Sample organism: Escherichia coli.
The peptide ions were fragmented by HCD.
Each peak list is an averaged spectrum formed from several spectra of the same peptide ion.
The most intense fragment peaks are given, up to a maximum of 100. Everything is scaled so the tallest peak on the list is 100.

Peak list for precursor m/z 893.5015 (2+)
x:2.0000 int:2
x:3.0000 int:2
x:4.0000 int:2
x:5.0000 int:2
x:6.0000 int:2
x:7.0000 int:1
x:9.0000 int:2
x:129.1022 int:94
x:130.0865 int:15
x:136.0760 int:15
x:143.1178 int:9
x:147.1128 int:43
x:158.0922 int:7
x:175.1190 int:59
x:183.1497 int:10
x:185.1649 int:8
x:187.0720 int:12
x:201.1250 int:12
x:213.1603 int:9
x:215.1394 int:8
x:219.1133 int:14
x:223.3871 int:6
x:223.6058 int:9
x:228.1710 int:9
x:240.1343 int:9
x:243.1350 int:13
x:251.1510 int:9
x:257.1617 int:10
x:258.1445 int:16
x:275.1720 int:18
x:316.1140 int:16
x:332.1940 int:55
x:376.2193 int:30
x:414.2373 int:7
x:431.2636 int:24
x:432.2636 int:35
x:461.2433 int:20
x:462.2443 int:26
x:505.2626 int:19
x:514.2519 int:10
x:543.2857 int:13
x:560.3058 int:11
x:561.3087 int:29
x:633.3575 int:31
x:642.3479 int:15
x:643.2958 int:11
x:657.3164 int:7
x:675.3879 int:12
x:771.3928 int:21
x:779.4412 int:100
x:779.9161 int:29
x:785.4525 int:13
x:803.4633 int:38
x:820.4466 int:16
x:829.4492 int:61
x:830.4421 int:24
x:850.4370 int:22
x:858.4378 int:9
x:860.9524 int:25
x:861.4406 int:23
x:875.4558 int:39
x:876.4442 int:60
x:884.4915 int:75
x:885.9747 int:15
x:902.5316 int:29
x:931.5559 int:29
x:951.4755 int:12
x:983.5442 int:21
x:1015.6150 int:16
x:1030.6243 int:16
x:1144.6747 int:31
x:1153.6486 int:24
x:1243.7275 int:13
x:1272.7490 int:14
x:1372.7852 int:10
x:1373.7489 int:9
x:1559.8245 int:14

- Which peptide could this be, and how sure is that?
  KVGEEVEIVGIKETQK, very strong

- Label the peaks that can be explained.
  129.10,y1-H2O
130.09,y1-NH3
147.11,y1
228.17,b2
257.16,y2-H2O
258.14,y2-NH3
275.17,y2
316.11,internal GEE
376.22,y3
414.24,b4
505.26,y4
633.36,y5
642.35,b6
771.39,b7
779.92,y14 2+
785.45,y7-H2O
803.46,y7
820.45,b15 2+
829.45,y15 2+
902.53,y8
983.54,b9
1015.62,y9
1153.65,b11
1243.73,y11
1372.79,y12

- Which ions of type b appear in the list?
  b2, b4, b6, b7, b9, b11 and b15.

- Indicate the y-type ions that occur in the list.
  y1, y2, y3, y4, y5, y7, y8, y9, y11, y12, y14 and y15.